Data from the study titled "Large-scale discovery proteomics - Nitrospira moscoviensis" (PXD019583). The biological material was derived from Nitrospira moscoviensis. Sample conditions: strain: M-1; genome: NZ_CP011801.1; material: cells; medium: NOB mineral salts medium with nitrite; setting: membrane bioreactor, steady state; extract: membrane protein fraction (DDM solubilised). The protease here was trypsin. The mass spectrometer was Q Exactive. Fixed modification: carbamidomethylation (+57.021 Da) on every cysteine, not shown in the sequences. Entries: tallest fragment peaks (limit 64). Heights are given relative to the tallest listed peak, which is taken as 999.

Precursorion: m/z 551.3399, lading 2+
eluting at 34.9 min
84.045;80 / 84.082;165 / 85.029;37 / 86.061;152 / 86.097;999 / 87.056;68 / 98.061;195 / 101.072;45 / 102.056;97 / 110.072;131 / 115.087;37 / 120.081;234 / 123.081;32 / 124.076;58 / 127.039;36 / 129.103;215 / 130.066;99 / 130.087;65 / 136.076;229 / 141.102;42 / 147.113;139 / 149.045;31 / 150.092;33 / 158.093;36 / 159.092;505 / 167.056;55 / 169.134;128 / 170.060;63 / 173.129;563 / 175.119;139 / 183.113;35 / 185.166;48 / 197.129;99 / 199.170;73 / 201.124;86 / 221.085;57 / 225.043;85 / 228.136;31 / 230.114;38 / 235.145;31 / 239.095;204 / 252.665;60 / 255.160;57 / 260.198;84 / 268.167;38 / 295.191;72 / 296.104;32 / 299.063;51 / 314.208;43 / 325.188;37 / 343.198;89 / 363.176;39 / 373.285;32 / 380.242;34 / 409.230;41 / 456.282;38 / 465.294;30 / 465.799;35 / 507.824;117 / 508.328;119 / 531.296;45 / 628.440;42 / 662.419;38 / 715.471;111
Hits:
1. SLWSAALLLK, 99%
Mods: none; Chemical formula: C53H88N12O13; Calculated mass: 1100.6594 Da; Precursor mass error: +5.3 ppm; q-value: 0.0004; Source protein: Uncharacterized protein (NITMOv2_3905, A0A0K2GH76); Location: 72-81; Residues the ladder does not order: A5-L7
Annotation: y1 147.11, y2 260.20, y3 373.29, y6 628.44, y7 715.47, y9^2 507.82, b2 201.12, y1-18 129.10, y1-17 130.09, b2-18 183.11, a2 173.13, int SAA 230.11, int SAAL 343.20, immonium K-17 84.08, immonium L/I 86.10, immonium W 159.09, y9^2+i 508.33